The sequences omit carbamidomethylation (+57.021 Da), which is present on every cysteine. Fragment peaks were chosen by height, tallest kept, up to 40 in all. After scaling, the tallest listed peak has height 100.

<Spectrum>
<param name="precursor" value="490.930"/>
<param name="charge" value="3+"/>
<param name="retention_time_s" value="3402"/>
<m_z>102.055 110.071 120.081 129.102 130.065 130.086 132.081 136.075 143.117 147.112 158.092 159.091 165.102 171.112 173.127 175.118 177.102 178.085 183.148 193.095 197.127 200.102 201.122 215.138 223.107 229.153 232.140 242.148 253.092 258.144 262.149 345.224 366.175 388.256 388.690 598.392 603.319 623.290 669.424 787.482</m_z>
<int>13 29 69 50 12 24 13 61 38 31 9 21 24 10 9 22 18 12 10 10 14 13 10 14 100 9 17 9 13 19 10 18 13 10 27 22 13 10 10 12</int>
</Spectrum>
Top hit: SYLDHWAPLLQK - 0.90
Mods: none; Calculated monoisotopic mass: 1469.7667 Da; Cleavages seen: 4 of 11; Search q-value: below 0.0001; Source protein: Translation initiation factor eIF2B subunit epsilon (PHATRDRAFT_46479, B7G1D3); Taxon: Phaeodactylum tricornutum; Observed mass: 1469.768 Da; Residues whose order the peaks leave open: S1-W6, P8-L9, L10-Q11
Fragment ions: {"y1 +K": 147.112, "y3 +LQ": 388.256, "y5 +PL": 598.392, "y6 +A": 669.424, "y1-H2O": 129.102, "y1-NH3": 130.086, "y2-NH3": 258.144, "a2": 223.107, "internal LDH": 366.175, "imm H": 110.071, "imm Y": 136.075, "imm W": 159.091}

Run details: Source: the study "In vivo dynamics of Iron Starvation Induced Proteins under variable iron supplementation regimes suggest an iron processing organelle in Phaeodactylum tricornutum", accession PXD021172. Species of origin: Phaeodactylum tricornutum. Sample details: material: cells. Cleaved with trypsin. The peptides were measured on Q Exactive Plus.